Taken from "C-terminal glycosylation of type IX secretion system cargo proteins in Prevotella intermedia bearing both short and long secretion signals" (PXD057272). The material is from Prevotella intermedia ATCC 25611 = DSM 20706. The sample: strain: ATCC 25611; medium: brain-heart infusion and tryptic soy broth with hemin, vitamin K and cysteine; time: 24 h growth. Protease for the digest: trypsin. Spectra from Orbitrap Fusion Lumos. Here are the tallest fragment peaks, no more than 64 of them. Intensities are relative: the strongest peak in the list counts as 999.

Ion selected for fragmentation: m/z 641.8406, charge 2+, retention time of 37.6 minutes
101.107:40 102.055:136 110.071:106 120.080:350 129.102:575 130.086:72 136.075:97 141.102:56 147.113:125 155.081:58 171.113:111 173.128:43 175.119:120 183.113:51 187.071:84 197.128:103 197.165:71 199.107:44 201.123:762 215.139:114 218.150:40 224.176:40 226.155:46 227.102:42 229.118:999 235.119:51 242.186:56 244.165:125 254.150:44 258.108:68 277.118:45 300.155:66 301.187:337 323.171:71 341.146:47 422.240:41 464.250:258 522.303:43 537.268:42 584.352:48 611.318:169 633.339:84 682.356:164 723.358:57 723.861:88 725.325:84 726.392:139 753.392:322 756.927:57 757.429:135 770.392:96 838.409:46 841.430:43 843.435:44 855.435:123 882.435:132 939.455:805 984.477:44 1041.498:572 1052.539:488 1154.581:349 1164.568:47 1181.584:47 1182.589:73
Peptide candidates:
* KLGEEGFSFLR, 0.99
Elemental formula: C59H91N15O17 | Share of listed intensity explained: 22% | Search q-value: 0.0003 | Observed mass: 1281.667 Da
Labelled peaks:
175.119  y1+
522.303  y4+
726.392  y6+
855.435  y7+
984.477  y8+
1041.498  y9+
1154.581  y10+
242.186  b2+
838.409  y7-NH3+
224.176  b2-H2O+
101.107  a1+
300.155  int(LGE)
102.055  imm E
120.080  imm F
Likely interfering peptide: VEIGEAAFYGPK [z=2] - y1+ 147.113, b2+ 229.118, y2+ 244.165, y3+ 301.187, y4+ 464.250, y5+ 611.318, y6+ 682.356, y7+ 753.392, y8+ 882.435, y9+ 939.455, y10+ 1052.539, y11+ 1181.584